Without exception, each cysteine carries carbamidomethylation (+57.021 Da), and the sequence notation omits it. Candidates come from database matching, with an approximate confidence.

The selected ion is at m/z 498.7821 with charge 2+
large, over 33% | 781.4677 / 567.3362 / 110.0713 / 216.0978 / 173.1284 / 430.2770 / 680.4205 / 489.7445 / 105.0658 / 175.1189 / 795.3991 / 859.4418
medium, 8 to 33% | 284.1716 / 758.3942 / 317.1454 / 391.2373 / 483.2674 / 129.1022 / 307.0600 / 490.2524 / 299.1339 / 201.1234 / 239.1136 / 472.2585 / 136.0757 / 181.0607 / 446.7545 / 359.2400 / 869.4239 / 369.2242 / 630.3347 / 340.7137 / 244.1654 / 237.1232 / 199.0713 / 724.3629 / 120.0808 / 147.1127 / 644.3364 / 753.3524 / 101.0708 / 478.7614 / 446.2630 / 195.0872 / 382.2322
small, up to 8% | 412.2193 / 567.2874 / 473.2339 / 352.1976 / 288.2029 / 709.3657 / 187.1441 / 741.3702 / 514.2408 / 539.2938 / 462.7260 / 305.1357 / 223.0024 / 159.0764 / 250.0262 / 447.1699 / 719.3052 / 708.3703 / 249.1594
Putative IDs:
- SQTLHAALR (prob. 0.99)
Chemical formula: C42H73N15O13 | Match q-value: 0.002 | Termini: one end was not made by the enzyme
Fragment matches: [(175.1189, "y1+"), (288.2029, "y2+"), (359.2400, "y3+"), (430.2770, "y4+"), (567.3362, "y5+"), (284.1716, "y5++"), (680.4205, "y6+"), (340.7137, "y6++"), (781.4677, "y7+"), (391.2373, "y7++"), (216.0978, "b2+"), (317.1454, "b3+"), (567.2874, "b5+"), (709.3657, "b7+"), (382.2322, "y7-H2O++"), (446.2630, "y8-H2O++"), (446.7545, "y8-NH3++"), (199.0713, "b2-NH3+"), (299.1339, "b3-H2O+"), (412.2193, "b4-H2O+"), (539.2938, "a5+"), (352.1976, "int TLH"), (101.0708, "Q immonium"), (110.0713, "H immonium")]

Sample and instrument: Protein cleavage by trypsin. Acquired on Orbitrap Exploris 480 with HCD.